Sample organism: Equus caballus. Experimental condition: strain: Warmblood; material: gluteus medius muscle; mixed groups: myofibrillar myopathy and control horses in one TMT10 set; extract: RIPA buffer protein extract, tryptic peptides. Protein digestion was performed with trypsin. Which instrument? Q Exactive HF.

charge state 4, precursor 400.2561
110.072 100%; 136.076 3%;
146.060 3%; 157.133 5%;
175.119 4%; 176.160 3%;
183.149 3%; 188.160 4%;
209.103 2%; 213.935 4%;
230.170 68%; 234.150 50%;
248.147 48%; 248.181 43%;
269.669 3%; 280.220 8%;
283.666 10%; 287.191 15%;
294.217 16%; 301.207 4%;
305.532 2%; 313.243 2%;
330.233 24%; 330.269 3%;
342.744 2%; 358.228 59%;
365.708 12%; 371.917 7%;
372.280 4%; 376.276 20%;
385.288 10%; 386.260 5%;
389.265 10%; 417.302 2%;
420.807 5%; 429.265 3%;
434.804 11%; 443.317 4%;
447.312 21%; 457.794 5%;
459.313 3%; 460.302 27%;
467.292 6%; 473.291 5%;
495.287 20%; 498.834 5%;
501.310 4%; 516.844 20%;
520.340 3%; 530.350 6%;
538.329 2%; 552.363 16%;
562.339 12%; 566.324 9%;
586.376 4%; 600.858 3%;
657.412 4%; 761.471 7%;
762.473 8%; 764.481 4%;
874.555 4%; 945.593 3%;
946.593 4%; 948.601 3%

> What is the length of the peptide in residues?
9 amino acid residues.

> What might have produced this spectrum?
- (tmt)-GAHAIK(tmt)DAK(tmt)	confident, 99%

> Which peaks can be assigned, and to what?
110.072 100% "H immonium"; 136.076 3% "?";
146.060 3% "?"; 157.133 5% "?";
175.119 4% "?"; 176.160 3% "?";
183.149 3% "?"; 188.160 4% "?";
209.103 2% "internal AH"; 213.935 4% "?";
230.170 68% "tag ion"; 234.150 50% "?";
248.147 48% "b3 2+"; 248.181 43% "?";
269.669 3% "?"; 280.220 8% "?";
283.666 10% "b4 2+"; 287.191 15% "b1";
294.217 16% "?"; 301.207 4% "?";
305.532 2% "?"; 313.243 2% "?";
330.233 24% "a2"; 330.269 3% "?";
342.744 2% "?"; 358.228 59% "b2";
365.708 12% "?"; 371.917 7% "?";
372.280 4% "?"; 376.276 20% "y1";
385.288 10% "?"; 386.260 5% "?";
389.265 10% "?"; 417.302 2% "?";
420.807 5% "?"; 429.265 3% "?";
434.804 11% "?"; 443.317 4% "?";
447.312 21% "y2"; 457.794 5% "?";
459.313 3% "?"; 460.302 27% "y4 2+";
467.292 6% "a3"; 473.291 5% "internal K(tmt)D";
495.287 20% "b3"; 498.834 5% "?";
501.310 4% "?"; 516.844 20% "y5 2+";
520.340 3% "?"; 530.350 6% "?";
538.329 2% "a4"; 552.363 16% "y6 2+";
562.339 12% "y3"; 566.324 9% "b4";
586.376 4% "internal IK(tmt)D"; 600.858 3% "?";
657.412 4% "internal AIK(tmt)D"; 761.471 7% "?";
762.473 8% "?"; 764.481 4% "?";
874.555 4% "?"; 945.593 3% "?";
946.593 4% "?"; 948.601 3% "?"

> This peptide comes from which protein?
Phosphoglycerate mutase (PGAM2, A0A9L0TKB5), residues 41 to 49.

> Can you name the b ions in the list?
b1, b2, b3 and b4.

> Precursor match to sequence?
The theoretical value, m/z 400.2553, yields a relative error of +2.1 ppm.